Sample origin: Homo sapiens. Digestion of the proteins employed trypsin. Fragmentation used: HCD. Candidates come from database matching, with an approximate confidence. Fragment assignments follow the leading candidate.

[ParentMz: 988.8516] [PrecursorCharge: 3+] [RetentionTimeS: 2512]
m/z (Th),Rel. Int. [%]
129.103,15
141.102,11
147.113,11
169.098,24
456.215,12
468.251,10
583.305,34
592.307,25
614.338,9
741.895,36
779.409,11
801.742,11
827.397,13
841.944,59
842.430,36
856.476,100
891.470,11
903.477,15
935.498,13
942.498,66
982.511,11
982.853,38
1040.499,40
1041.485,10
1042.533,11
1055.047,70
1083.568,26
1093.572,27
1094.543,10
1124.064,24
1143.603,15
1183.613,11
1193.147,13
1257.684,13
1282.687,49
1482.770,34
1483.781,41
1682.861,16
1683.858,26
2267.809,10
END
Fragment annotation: 147.11 = y1 +K, 856.48 = y8, 1042.53 = y10 +AD, 614.34 = y12 2+ +GK, 1682.86 = y16, 841.94 = y16 2+, 891.47 = y17 2+ +V, 1093.57 = y21 2+, 779.41 = b7, 935.50 = b9 +GV, 468.25 = b9 2+, 1183.61 = b11 +FT, 592.31 = b11 2+, 1282.69 = b12 +V, 1055.05 = b20 2+, 129.10 = y1-H2O, 583.31 = b11-H2O 2+, 1094.54 = b21-H2O 2+, 982.85 = precursor-H2O 3+, 1482.77 = precursor 2+, 1683.86 = y16 iso1
What it could be:
- KEGHEVVGVFTVPDKDGKADPLGLEAEK, 0.90
Modified residues: none | Molecular formula: C131H210N34O44 | Monoisotopic mass: 2963.5240 Da | Mass error: +3.0 ppm | Matched intensity: 58% | Cleavages seen: 8 of 27 | Order not shown by the fragments: K1-V7, G8-V9, F10-T11, P13-D16, G17-K18, A19-D20, P21-E27